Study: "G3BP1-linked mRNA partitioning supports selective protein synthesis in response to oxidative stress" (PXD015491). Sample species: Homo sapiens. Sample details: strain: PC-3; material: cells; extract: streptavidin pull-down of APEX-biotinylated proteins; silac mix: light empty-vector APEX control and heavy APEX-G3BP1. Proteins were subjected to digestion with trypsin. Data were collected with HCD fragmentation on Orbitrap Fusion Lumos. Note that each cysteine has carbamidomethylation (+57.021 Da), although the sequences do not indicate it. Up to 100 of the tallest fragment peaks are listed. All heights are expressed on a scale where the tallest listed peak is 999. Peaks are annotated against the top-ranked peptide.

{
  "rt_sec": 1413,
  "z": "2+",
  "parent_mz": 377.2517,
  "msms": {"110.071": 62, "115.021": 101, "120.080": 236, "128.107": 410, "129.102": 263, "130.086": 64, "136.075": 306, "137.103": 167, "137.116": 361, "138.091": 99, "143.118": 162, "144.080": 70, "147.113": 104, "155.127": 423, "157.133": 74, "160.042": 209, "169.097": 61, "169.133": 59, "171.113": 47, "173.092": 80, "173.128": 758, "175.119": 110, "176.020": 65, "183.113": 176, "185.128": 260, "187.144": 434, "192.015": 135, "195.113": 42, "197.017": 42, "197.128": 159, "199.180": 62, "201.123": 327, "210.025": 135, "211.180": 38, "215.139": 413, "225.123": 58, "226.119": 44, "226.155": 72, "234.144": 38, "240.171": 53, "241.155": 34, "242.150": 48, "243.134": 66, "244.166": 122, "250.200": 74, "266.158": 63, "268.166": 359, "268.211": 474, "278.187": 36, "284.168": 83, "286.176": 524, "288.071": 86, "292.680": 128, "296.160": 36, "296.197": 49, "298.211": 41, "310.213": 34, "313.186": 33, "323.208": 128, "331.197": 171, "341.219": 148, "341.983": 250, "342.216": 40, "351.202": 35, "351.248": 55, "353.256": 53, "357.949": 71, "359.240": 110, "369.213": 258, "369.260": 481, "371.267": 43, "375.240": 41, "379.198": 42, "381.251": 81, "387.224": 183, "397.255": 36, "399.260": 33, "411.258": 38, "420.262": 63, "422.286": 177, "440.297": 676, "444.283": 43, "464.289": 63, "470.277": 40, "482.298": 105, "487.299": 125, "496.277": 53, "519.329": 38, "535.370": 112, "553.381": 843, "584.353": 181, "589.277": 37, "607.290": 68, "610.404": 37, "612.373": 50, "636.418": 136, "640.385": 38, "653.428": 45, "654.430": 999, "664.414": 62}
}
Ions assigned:
- y1-H2O, 137.116
- y1, 155.127
- a2, 173.128
- b2-H2O, 183.113
- b2, 201.123
- y2-H2O, 250.200
- int TLA-H2O, 268.166
- y2, 268.211
- int TLA, 286.176
- b3-H2O, 296.197
- y3-H2O, 351.248
- y3, 369.260
- int TLAT, 387.224
- int LATL, 399.260
- y4-H2O, 422.286
- y4, 440.297
- y5-H2O, 535.370
- y5, 553.381
- y6-H2O, 636.418
- y6, 654.430
Match: VTLATLK[+8.0142], probability 0.99
Chemical formula: C28[13C]6H64N6[15N]2O10
Monoisotopic mass: 752.4887 Da
Matched intensity: 47%
Bond coverage: 6 of 6
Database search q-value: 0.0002
Protein: Nucleophosmin (NPM1, P06748)
Location: 74-80
Protein's organism: Homo sapiens
Measured neutral mass: 752.489 Da
Order taken from the database: none